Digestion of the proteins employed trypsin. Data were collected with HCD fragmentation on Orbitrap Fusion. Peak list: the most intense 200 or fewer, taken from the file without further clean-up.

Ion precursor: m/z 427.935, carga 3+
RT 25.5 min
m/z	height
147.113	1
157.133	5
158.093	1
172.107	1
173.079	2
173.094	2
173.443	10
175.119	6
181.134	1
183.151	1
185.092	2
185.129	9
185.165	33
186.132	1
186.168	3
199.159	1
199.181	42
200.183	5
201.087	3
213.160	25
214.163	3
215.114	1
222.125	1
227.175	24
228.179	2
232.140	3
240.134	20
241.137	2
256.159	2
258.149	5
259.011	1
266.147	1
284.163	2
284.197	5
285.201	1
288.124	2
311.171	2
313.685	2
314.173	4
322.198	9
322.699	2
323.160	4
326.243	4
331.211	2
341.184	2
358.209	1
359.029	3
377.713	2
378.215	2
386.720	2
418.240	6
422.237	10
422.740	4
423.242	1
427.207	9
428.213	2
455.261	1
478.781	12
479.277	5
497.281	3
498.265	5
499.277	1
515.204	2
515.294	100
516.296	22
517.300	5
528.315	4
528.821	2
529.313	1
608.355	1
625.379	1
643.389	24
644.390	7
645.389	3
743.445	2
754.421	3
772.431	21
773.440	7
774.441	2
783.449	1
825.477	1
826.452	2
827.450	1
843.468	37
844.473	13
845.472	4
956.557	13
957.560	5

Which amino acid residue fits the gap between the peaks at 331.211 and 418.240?
For a gap of 87.029, the match is serine (S), with residue mass 87.032.

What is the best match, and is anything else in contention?
ILVLAEKPSVGR
Estimated confidence: 0.99

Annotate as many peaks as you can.
y5 (515.294), a2 (199.181), y8 (843.468), internal LV-CO (185.165), internal LV (213.160), b2 (227.175), y6 (643.389), y5 isotope (516.296), y7 (772.431), y8 isotope (844.473), y9 (956.557), y9++ (478.781), y8++ (422.237), y6++ (322.198), internal LA (185.129), y6 isotope (644.390), y7 isotope (773.440), y4 (418.240), y1 (175.119), internal VLA (284.197), y5 2nd isotope (517.300), y5-NH3 (498.265), y5++ (258.149), a2 isotope (200.183), internal LA-CO (157.133), y9 isotope (957.560), y10++ (528.315), b3 (326.243), internal LAE (314.173), y8++ isotope (422.740), y8 2nd isotope (845.472), y5-H2O (497.281), internal LV-CO isotope (186.168), y2 (232.140), internal LV isotope (214.163), internal AE (201.087), y7-H2O (754.421), y6 2nd isotope (645.389), y6-NH3++ (313.685), b2 isotope (228.179), internal PSVG (341.184), y7++ (386.720), y3 (331.211), internal AE-CO (173.094), internal PSV (284.163), y6++ isotope (322.699), y10++ isotope (528.821), y7 2nd isotope (774.441), internal PS (185.092), y7-H2O++ (377.713), y7-H2O++ isotope (378.215), internal LA isotope (186.132), y8++ 2nd isotope (423.242), y2-NH3 (215.114), internal VLA isotope (285.201), y6-H2O (625.379), internal PSV-H2O (266.147), y1-NH3 (158.093)

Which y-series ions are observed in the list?
y1, y2, y3, y4, y5, y6, y7, y8, y9 and y10.

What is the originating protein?
DNA topoisomerase 3 (topB2, Q185E5), residues 4 to 15.

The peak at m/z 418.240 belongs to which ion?
Assignment for m/z 418.240: y4, i.e. the last 4 residues (SVGR), charge 1+.